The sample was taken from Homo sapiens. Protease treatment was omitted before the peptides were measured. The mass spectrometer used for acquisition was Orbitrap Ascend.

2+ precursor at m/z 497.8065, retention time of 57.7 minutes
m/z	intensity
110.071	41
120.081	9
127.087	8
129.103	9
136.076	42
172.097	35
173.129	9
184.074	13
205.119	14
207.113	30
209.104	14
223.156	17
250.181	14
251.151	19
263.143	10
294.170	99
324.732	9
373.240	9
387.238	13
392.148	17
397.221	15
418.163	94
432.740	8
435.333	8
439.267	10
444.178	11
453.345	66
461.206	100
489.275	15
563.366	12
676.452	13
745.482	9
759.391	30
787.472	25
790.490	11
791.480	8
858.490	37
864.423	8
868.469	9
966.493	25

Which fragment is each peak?
205.12: y2+ +SV
251.15: b2+ +HL
563.37: b5+ +KAL
676.45: b6+ +I
790.49: b7+ +N
439.27: b8++ +S
387.24: b7-NH3++
223.16: a2+
110.07: H immonium

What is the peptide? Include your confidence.
HLKALINSV
Chance of being right: 99%
Lower-ranked matches: n/a

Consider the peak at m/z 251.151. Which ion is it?
m/z 251.151 is due to b2+, that is, the first 2 residues (HL), charge 1+.

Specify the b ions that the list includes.
b2, b5, b6, b7 and b8.